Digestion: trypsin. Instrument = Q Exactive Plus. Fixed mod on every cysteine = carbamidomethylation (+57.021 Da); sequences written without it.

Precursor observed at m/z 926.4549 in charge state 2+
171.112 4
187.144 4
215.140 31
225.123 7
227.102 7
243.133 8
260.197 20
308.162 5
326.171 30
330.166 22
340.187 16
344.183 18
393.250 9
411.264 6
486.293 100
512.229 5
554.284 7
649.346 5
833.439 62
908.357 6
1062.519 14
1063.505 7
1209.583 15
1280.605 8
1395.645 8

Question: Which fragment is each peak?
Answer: 260.20: y2 +LK, 486.29: y4 +PE, 833.44: y7 +PSY, 1062.52: y9 +ND, 1209.58: y10 +F, 1280.61: y11 +A, 1395.65: y12 +D, 243.13: b2 +EL, 344.18: b3 +T, 225.12: b2-H2O, 326.17: b3-H2O, 554.28: b5-H2O, 215.14: a2, 227.10: int PE, 330.17: int TLD, 340.19: int PEL

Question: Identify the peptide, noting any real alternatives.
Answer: ELTLDAFNDPSYPELK, firm

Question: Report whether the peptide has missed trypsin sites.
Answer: It has none.

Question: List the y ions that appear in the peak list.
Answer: y2, y4, y7, y9, y10, y11 and y12.

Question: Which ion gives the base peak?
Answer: The ion observed at m/z 486.293 is y4. It represents the last 4 residues (PELK), charge 1+.

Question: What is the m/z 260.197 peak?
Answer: m/z: 260.197 | Ion: y2 | Description: the last 2 residues (LK), charge 1+